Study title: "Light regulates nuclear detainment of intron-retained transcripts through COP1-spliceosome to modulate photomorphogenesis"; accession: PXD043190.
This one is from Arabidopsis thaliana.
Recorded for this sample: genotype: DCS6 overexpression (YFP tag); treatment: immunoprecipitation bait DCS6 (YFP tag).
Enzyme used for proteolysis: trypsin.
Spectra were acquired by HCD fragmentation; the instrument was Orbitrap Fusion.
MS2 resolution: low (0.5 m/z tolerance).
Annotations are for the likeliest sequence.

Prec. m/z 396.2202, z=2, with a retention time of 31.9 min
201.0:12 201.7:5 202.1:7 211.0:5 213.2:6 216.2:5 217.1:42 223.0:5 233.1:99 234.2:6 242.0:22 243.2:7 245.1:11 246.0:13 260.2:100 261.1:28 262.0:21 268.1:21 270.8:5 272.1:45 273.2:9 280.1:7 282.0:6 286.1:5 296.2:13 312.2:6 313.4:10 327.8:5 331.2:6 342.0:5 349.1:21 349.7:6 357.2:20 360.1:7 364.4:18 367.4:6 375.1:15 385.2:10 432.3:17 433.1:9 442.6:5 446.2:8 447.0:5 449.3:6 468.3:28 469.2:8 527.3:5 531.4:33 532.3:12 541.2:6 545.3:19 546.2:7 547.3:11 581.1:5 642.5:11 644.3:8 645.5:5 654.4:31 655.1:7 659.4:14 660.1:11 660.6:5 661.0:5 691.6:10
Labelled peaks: 260.2 y2+ | 375.1 y3+ | 432.3 y4+ | 217.1 y4++ | 531.4 y5+ | 644.3 y6+ | 357.2 y3-H2O+ | 233.1 a2+
What it could be:
#1 M(+15.99)IVGDIK (prob. 98%)
Elemental formula: C34H62N8O11S; Monoisotopic mass: 790.4259 Da; Error: -0.0 ppm; Bonds covered: 5 of 6; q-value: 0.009; Neutral mass: 790.426 Da; Residues the ladder does not order: I6-K7